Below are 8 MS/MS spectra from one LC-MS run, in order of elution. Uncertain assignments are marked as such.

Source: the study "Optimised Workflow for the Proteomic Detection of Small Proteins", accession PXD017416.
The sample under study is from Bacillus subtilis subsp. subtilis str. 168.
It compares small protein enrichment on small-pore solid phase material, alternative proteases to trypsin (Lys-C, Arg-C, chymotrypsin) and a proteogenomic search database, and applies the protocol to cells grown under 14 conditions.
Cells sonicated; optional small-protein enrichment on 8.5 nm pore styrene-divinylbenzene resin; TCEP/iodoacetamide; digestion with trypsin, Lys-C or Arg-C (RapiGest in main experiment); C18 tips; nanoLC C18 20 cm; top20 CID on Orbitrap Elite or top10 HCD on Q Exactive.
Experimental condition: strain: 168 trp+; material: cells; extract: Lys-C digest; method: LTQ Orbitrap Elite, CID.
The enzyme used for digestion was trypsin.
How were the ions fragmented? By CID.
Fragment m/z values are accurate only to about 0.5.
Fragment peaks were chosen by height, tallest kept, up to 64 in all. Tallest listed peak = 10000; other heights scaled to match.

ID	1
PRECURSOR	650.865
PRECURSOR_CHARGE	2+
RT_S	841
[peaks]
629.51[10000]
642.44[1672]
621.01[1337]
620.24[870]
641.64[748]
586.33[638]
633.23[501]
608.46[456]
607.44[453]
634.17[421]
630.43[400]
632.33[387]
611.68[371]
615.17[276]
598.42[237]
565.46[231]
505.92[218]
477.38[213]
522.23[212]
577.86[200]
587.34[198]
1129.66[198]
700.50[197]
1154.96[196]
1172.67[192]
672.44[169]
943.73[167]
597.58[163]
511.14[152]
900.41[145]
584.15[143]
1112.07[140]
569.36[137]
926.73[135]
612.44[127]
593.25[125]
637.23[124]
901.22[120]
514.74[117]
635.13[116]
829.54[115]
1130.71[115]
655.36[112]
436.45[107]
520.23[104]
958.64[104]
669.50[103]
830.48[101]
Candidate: unknown

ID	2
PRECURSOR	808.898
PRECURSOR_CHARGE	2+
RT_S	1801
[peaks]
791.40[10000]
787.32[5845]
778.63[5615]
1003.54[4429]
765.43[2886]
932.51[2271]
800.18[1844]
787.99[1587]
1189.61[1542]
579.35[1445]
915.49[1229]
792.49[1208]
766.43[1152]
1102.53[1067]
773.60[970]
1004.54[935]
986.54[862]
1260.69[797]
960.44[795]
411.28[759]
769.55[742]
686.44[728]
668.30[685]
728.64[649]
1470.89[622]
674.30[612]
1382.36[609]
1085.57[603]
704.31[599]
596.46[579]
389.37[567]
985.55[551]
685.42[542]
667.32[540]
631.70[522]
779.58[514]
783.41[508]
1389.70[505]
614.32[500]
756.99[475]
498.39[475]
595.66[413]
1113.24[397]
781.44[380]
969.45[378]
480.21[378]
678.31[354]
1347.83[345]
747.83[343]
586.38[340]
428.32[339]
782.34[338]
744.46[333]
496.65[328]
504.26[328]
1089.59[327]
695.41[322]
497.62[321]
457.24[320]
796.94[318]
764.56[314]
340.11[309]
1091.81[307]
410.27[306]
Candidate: QVEASVANNEADK[+43.0058]AK [probable]
What each peak is: 389.37 = y3; 504.26 = y4; 704.31 = y6; 932.51 = y8; 1003.54 = y9; 1102.53 = y10; 1189.61 = y11; 1260.69 = y12; 1389.70 = y13; 695.41 = y13++; 428.32 = b4; 614.32 = b6; 685.42 = b7; 915.49 = y8-NH3; 985.55 = y9-H2O; 986.54 = y9-NH3; 340.11 = b3-NH3; 410.27 = b4-H2O; 411.28 = b4-NH3; 498.39 = b5-NH3; 596.46 = b6-H2O; 667.32 = b7-H2O; 668.30 = b7-NH3; 781.44 = b8-H2O; 586.38 = a6; 800.18 = prec-H2O++; 1004.54 = y9 isotope

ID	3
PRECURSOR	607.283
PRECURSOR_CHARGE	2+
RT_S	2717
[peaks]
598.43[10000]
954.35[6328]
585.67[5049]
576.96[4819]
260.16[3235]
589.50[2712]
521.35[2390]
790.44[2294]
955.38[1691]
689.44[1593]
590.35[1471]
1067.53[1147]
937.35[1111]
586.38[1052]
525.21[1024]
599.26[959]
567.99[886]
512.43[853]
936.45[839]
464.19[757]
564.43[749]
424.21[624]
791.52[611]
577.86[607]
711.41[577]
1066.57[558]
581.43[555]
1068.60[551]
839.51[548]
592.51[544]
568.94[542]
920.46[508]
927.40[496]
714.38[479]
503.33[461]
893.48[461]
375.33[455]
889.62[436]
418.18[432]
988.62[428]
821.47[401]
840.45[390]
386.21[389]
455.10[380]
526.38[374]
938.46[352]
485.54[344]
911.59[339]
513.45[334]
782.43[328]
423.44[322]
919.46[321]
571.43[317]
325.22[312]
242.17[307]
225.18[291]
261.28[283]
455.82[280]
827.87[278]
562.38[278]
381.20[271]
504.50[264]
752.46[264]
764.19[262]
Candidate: [+43.0058]-ENHTWQDIK [probable]
What each peak is: 260.16 = y2; 375.33 = y3; 503.33 = y4; 689.44 = y5; 790.44 = y6; 521.35 = y8++; 424.21 = b3; 525.21 = b4; 711.41 = b5; 839.51 = b6; 954.35 = b7; 1067.53 = b8; 242.17 = y2-H2O; 512.43 = y8-H2O++; 821.47 = b6-H2O; 936.45 = b7-H2O; 937.35 = b7-NH3; 598.43 = prec-H2O++; 526.38 = b4 isotope; 791.52 = y6 isotope; 938.46 = b7-NH3 isotope; 955.38 = b7 isotope; 1068.60 = b8 isotope

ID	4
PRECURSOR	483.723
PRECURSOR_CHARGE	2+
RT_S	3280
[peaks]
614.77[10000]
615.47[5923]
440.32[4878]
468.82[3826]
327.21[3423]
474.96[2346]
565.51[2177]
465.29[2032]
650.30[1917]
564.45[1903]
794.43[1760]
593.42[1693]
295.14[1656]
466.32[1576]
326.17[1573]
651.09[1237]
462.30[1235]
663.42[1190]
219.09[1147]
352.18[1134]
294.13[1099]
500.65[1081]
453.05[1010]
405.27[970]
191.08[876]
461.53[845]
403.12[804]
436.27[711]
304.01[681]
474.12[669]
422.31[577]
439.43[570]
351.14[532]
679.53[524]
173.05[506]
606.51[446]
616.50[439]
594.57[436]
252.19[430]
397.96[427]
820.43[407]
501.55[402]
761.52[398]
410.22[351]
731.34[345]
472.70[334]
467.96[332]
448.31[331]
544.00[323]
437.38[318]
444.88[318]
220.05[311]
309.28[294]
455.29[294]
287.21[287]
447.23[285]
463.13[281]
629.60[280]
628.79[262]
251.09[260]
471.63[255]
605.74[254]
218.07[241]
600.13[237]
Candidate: [+43.0058]-EMVQSMAK [possible]
What each peak is: 218.07 = y2; 436.27 = y4; 564.45 = y5; 663.42 = y6; 794.43 = y7; 173.05 = b1; 304.01 = b2; 403.12 = b3; 820.43 = b7; 731.34 = b6-H2O; 474.96 = prec-H2O++

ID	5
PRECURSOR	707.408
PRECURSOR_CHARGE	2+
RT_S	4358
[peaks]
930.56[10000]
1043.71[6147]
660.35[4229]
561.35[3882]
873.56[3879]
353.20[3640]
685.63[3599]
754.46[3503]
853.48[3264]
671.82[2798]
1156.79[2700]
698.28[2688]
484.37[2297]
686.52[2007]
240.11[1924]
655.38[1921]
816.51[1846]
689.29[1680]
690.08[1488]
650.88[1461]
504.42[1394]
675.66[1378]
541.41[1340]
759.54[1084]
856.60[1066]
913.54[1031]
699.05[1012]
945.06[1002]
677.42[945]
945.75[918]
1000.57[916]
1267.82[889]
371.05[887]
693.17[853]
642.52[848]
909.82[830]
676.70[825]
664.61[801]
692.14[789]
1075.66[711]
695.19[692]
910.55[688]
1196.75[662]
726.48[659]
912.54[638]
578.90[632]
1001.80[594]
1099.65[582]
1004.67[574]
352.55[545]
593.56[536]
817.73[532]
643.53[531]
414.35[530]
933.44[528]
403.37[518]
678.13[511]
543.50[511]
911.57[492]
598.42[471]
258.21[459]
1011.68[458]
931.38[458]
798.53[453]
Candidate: [+57.0215]-VTIIGGGVVGTNAAK [likely]
What each peak is: 403.37 = y4; 504.42 = y5; 561.35 = y6; 660.35 = y7; 759.54 = y8; 816.51 = y9; 873.56 = y10; 930.56 = y11; 1043.71 = y12; 1156.79 = y13; 578.90 = y13++; 258.21 = b2; 484.37 = b4; 541.41 = b5; 598.42 = b6; 655.38 = b7; 754.46 = b8; 853.48 = b9; 910.55 = b10; 1011.68 = b11; 1196.75 = b13; 1267.82 = b14; 798.53 = y9-H2O; 856.60 = y10-NH3; 912.54 = y11-H2O; 913.54 = y11-NH3; 240.11 = b2-H2O; 353.20 = b3-H2O; 726.48 = a8; 698.28 = prec-H2O++; 911.57 = b10 isotope; 931.38 = y11 isotope

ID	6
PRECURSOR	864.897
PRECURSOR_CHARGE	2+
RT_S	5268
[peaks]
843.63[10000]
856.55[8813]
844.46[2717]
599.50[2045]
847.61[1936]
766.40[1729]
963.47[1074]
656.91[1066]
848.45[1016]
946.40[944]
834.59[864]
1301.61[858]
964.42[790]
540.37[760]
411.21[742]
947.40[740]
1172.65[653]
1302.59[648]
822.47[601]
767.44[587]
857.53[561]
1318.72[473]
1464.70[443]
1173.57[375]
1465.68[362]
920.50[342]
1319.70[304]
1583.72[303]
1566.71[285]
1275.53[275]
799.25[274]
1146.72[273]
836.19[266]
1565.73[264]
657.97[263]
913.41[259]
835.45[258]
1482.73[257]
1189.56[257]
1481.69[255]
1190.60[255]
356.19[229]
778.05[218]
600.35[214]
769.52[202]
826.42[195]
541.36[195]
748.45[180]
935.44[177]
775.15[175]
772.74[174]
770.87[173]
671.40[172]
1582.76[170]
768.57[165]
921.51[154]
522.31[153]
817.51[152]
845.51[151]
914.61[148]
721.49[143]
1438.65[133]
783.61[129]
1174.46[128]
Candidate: [+43.0058]-MLEDRQFPEEYTK [probable]
What each peak is: 411.21 = y3; 540.37 = y4; 766.40 = y6; 913.41 = y7; 599.50 = y9++; 656.91 = y10++; 778.05 = y12++; 963.47 = b7; 1189.56 = b9; 1318.72 = b10; 1481.69 = b11; 1582.76 = b12; 799.25 = b6-NH3; 946.40 = b7-NH3; 1172.65 = b9-NH3; 1301.61 = b10-NH3; 1464.70 = b11-NH3; 1565.73 = b12-NH3; 541.36 = y4 isotope; 767.44 = y6 isotope; 964.42 = b7 isotope; 1173.57 = b9-NH3 isotope; 1302.59 = b10-NH3 isotope; 1319.70 = b10 isotope; 1465.68 = b11-NH3 isotope; 1482.73 = b11 isotope; 1566.71 = b12-NH3 isotope

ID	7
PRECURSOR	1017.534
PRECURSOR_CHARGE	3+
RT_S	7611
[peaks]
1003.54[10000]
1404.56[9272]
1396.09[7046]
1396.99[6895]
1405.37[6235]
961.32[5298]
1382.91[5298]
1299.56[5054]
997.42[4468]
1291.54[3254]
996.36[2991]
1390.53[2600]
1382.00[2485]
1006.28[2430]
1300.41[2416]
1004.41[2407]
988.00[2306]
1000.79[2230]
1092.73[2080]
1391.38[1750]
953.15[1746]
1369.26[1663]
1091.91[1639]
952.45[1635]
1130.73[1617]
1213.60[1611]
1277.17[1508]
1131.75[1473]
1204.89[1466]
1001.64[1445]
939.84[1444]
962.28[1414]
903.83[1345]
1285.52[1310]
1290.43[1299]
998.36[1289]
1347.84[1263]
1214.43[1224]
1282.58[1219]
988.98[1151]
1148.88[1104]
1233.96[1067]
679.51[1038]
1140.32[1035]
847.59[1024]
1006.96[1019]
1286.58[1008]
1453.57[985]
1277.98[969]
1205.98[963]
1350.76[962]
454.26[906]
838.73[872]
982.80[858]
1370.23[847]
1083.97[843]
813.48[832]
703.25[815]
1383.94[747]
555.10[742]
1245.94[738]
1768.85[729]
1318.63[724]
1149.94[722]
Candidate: [+43.0058]-LRNIRPVSEQENVNIDDFLETAPIPK [unlikely]
What each peak is: 454.26 = y4; 1130.73 = y10; 1245.94 = y11; 555.10 = b9++; 903.83 = b15++; 961.32 = b16++; 1091.91 = b18++; 1148.88 = b19++; 1213.60 = b20++; 1299.56 = b22++; 1347.84 = b23++; 1404.56 = b24++; 1290.43 = b22-H2O++; 679.51 = b17+++ or b5-NH3

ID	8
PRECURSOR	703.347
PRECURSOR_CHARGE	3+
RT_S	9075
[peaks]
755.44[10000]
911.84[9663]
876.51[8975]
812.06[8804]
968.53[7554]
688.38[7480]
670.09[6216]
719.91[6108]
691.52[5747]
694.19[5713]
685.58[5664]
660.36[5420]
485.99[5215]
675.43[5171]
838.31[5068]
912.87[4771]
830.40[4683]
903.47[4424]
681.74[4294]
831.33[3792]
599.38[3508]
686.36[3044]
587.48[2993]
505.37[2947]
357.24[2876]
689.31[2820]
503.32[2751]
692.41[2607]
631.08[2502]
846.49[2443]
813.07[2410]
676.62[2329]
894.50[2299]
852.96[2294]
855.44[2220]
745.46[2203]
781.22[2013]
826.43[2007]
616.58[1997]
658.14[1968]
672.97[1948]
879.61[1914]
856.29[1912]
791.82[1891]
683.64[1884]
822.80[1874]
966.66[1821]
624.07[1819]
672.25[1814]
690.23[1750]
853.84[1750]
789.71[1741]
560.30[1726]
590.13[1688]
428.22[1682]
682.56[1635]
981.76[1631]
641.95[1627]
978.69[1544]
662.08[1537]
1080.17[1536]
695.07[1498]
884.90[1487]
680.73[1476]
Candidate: [+43.0058]-ELAEIAGVDAEEYGLNMLK [probable]
What each peak is: 505.37 = y4; 675.43 = y6; 838.31 = y7; 641.95 = y11++; 691.52 = y12++; 719.91 = y13++; 755.44 = y14++; 812.06 = y15++; 876.51 = y16++; 911.84 = y17++; 968.53 = y18++; 357.24 = b3; 599.38 = b5; 826.43 = b8; 981.76 = b18++; 676.62 = y6 isotope